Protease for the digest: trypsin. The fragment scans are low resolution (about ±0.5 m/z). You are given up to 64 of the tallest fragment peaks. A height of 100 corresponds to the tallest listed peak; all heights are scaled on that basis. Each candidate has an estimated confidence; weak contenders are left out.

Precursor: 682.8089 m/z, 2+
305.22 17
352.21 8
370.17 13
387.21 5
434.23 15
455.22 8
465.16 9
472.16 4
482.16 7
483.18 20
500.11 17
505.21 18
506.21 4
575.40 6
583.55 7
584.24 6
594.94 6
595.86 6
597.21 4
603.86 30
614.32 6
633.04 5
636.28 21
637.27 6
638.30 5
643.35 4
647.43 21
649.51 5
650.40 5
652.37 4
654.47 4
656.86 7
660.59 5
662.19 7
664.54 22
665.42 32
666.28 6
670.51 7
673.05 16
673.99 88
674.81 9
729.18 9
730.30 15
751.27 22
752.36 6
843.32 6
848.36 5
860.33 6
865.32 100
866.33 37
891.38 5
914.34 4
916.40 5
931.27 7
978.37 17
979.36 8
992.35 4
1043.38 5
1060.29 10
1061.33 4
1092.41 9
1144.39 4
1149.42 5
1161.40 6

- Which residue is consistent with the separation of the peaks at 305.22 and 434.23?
  Observed difference: 129.01. Matching residue: glutamate (E). Residue mass: 129.04.

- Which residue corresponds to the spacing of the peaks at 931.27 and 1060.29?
  Measured gap 129.02 versus residue mass 129.04: a match to glutamate (E).

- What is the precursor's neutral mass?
  Neutral mass = 2 × (m/z − 1.00728) = 1363.603 Da.

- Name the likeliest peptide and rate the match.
  ASGGNINDMAETGK
How sure: 0.99

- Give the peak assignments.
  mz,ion
865.32,y8
673.99,precursor-H2O++
866.33,y8 iso1
603.86,y12++
751.27,y7
636.28,y6
647.43,y13++
483.18,b6-NH3
505.21,y5
500.11,b6
978.37,y9
305.22,y3
434.23,y4
370.17,b5-NH3
1060.29,b11
1092.41,y10
729.18,b8
979.36,y9 iso1
931.27,b10
482.16,b6-H2O
637.27,y6 iso1
1161.40,b12
860.33,b9
614.32,b7
752.36,y7 iso1
843.32,b9-NH3
387.21,b5
848.36,y8-NH3
1043.38,b11-NH3
1149.42,y11
506.21,y5 iso1
1144.39,b12-NH3
472.16,a6
914.34,b10-NH3
1061.33,b11 iso1
597.21,b7-NH3

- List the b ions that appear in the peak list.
  b5, b6, b7, b8, b9, b10, b11 and b12.

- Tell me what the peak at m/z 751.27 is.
  m/z 751.27 = y7; the last 7 residues (DMAETGK), charge 1+.